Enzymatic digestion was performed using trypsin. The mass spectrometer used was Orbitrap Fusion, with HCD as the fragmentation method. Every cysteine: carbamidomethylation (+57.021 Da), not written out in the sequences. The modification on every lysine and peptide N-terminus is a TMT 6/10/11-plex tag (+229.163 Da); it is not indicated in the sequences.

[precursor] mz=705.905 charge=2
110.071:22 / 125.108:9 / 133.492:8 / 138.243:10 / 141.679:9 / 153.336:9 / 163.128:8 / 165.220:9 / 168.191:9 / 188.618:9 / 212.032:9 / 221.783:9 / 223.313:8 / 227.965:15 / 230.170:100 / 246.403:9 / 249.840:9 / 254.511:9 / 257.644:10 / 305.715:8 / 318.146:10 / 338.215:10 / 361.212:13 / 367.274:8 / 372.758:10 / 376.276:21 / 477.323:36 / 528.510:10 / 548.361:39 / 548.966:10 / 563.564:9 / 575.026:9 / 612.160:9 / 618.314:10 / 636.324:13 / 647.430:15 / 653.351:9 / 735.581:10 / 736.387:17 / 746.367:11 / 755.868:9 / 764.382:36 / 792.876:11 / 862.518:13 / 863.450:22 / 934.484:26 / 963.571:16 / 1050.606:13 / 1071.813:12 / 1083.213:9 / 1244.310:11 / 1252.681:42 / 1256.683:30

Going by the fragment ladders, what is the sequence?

The precursor's neutral mass is 1409.795 Da, given m/z 705.905 and charge 2+.

The y-ion series, read from the C-terminus, with a start of 19.018 (water plus a proton):
y1 376.276: +357.258 = K(+229.16)
y2 477.323: +101.047 = T
y3 548.361: +71.038 = A
y4 647.430: +99.069 = V
y6 862.518: +215.088 = maybe N + T, or Q + S; order not shown
y7 963.571: +101.053 = T
y8 1050.606: +87.035 = S
Spacing between the final y ion and MH+: 360.20 = M with the terminal +229.16

Stepping through the b ions from the N-terminus, beginning from a proton (1.007):
b1 361.212: +360.205 = M with the terminal +229.16
b(n) 636.324: +275.112 = maybe F + Q, or M(+15.99) + Q; order not shown
b(n) 764.382: +128.058 = Q
b(n) 863.450: +99.068 = V
b(n) 934.484: +71.034 = A
From the last b ion up to MH+ less water: 458.31 = maybe K(+229.16) + T; order not shown

Across the two ladders, b 636.324 to the complement of y 862.518: 87.03 = S

The sequence assigned to this spectrum is MSTSQVATK, and its computed mass is 1409.795 Da.

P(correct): 99%
Peaks accounted for:
- cleaved tag, 230.170
- b1, 361.212
- y1, 376.276
- y2, 477.323
- y3, 548.361
- b4-H2O, 618.314
- b4, 636.324
- y4, 647.430
- a5, 736.387
- b5-H2O, 746.367
- b5, 764.382
- y6, 862.518
- b6, 863.450
- b7, 934.484
- y7, 963.571
- y8, 1050.606